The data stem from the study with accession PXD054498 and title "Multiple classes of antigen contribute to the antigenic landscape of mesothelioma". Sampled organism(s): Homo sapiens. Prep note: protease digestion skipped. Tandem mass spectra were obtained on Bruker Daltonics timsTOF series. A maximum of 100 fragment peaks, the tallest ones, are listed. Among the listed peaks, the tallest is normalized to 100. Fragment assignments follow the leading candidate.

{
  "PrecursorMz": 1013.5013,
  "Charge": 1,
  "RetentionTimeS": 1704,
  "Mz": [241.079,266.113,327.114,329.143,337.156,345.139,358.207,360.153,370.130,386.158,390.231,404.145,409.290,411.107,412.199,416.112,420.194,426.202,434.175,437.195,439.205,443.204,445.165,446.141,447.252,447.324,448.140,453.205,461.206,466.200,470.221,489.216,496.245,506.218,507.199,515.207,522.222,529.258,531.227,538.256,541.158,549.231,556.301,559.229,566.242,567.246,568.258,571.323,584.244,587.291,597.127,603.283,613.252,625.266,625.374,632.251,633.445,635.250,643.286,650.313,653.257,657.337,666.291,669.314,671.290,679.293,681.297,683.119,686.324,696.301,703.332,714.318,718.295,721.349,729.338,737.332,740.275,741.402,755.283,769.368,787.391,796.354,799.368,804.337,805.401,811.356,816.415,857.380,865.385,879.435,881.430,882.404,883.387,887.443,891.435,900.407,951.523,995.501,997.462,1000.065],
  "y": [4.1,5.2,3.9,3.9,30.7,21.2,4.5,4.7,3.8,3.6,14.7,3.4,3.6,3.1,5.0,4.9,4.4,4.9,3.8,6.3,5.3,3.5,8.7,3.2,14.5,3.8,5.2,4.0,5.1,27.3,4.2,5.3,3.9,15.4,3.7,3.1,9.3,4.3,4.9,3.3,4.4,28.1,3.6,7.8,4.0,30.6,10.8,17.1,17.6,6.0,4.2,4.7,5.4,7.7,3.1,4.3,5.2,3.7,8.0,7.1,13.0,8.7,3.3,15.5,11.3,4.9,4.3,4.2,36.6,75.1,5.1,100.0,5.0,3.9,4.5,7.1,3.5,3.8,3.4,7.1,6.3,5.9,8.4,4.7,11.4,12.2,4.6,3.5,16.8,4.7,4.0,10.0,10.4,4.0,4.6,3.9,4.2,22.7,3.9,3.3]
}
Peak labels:
y4	447.252
y7	805.401
b3	337.156
b4	466.200
b5	567.246
b6	714.318
b7	811.356
b8	882.404
y7-H2O	787.391
b5-H2O	549.231
b6-H2O	696.301
b8-NH3	865.385
a6	686.324
precursor-H2O	995.501
internal QETF	506.218
b5 13C	568.258
Top hit: AHQETFPAL
Probability correct: 99%
Other contenders: n/a
Modifications: none | Molecular formula: C46H68N12O14 | Theoretical neutral mass: 1012.4978 Da | Precursor error: -3.7 ppm | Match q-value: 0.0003 | Protein: Retinoic acid receptor alpha (RARA, P10276) | Location: 194-202